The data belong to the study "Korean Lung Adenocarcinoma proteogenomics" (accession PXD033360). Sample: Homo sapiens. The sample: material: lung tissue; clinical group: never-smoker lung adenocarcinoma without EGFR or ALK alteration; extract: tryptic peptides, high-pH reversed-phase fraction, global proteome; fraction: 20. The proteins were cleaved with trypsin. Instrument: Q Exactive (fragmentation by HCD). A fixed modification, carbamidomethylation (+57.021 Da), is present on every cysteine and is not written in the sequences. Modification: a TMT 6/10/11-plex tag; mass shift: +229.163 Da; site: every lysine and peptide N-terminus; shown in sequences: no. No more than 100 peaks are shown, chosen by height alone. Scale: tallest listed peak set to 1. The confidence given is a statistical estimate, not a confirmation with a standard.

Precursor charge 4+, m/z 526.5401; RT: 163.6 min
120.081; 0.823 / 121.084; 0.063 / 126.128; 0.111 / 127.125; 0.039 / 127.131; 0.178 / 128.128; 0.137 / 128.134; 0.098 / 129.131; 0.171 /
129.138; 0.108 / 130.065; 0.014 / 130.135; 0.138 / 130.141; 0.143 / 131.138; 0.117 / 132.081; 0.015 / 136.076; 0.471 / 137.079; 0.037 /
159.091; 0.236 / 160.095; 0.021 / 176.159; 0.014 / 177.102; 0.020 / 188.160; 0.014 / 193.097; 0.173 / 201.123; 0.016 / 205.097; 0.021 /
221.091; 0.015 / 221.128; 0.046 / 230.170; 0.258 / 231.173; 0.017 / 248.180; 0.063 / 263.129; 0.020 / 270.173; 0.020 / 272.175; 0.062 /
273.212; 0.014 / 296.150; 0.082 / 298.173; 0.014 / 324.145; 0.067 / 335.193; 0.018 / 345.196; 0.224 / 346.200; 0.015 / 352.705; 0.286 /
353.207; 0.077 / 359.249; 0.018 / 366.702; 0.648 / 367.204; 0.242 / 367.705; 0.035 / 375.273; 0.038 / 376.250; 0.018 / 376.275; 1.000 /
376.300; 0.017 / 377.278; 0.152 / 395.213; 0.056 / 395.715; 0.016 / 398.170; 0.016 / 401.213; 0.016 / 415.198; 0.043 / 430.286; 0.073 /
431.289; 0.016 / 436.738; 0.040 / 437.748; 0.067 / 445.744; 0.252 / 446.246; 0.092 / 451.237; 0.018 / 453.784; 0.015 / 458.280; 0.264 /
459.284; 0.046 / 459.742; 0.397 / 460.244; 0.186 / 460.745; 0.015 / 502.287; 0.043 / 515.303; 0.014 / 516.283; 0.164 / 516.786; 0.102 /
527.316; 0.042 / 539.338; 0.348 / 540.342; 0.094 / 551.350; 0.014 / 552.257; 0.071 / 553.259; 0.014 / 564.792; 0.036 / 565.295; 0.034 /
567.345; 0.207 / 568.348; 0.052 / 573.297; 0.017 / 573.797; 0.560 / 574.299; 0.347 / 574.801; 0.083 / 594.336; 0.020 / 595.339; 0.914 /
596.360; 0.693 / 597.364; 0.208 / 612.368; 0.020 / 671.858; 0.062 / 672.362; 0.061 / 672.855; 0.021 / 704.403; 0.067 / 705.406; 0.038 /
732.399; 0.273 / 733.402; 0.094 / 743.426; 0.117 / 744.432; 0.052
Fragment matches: y1+ +K = 376.28, y2+ +Y = 539.34, y2++ = 270.17, y3+ +G = 596.36, y4+ +F = 743.43, b1+ +D = 345.20, b2+ +L = 458.28, b3+ +H = 595.34, b3++ = 298.17, b4+ +H = 732.40, b4++ = 366.70, b5++ +W = 459.74, b6++ +I = 516.28, b7++ +D = 573.80, y1-NH3+ = 359.25, b7-H2O++ = 564.79, b9-H2O++ = 671.86, a2+ = 430.29, a3+ = 567.35, a4+ = 704.40, int(FG-CO) = 177.10, int(GY-CO) = 193.10, int(FG) = 205.10, int(GY) = 221.09, int(HW-CO) = 296.15, int(HW) = 324.15, int(WID) = 415.20, int(HWID) = 552.26, imm. F = 120.08, imm. Y = 136.08, imm. W = 159.09, whole tag = 230.17, reporter = 126.13, reporter = 127.13, reporter = 127.13, reporter = 128.13, reporter = 128.13, reporter = 129.13, reporter = 129.14, reporter = 130.14, reporter = 130.14, reporter = 131.14, imm. F iso1 = 121.08, imm. Y iso1 = 137.08, imm. W iso1 = 160.10, whole tag iso1 = 231.17, b1+ iso1 = 346.20, b4++ iso1 = 367.20, b4++ iso2 = 367.71, y1+ iso1 = 377.28, a2+ iso1 = 431.29, b2+ iso1 = 459.28, b5++ iso1 = 460.24, b5++ iso2 = 460.75, b6++ iso1 = 516.79, y2+ iso1 = 540.34, int(HWID) iso1 = 553.26, b7-H2O++ iso1 = 565.30, a3+ iso1 = 568.35, b7++ iso1 = 574.30, b7++ iso2 = 574.80, y3+ iso1 = 597.36, b9-H2O++ iso1 = 672.36, a4+ iso1 = 705.41, b4+ iso1 = 733.40, y4+ iso1 = 744.43
Best hit: DLHHWIDLTFGYK
Confidence: near certain
Next best: none
PTMs: only the fixed ones; Error: -2.0 ppm; Backbone bonds with an ion: 11 of 12; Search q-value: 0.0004; From protein: WD repeat-containing protein 81 (WDR81, Q562E7); Residues: 540-552; Taxon: Homo sapiens; Precursor neutral mass: 2102.131 Da; Residues whose order the peaks leave open: L8-T9